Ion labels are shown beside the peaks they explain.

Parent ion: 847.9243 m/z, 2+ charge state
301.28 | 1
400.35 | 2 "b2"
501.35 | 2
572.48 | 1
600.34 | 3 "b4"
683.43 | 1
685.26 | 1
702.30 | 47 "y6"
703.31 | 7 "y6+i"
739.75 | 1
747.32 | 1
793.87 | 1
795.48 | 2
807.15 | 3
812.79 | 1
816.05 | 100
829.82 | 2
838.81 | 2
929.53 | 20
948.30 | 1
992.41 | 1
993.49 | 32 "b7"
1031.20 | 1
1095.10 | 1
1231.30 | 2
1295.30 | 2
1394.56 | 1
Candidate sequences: {"[+229.1629]-AVTVM[+15.9949]MDPNSTQR": "confident, 98%"}
Formula: C66[13C]4H120N19[15N]O24S2; Error: +0.6 ppm; Cleavages seen: 3 of 12; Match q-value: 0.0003; From protein: Exportin-5 (XPO5, Q9HAV4); Location: 16-28; Observed mass: 1693.834 Da

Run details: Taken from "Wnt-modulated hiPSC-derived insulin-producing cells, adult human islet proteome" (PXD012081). Sample from Homo sapiens. Sample details: run type: fraction series; material: hiPSC-derived pancreatic endocrine cells and adult pancreatic islets (mixed in TMT pool); extract: basic pH reversed-phase peptide fraction. Protease for the digest: trypsin. Instrument = Orbitrap Fusion; fragmentation = CID. Fragment masses are of low resolution, good to about 0.5 m/z.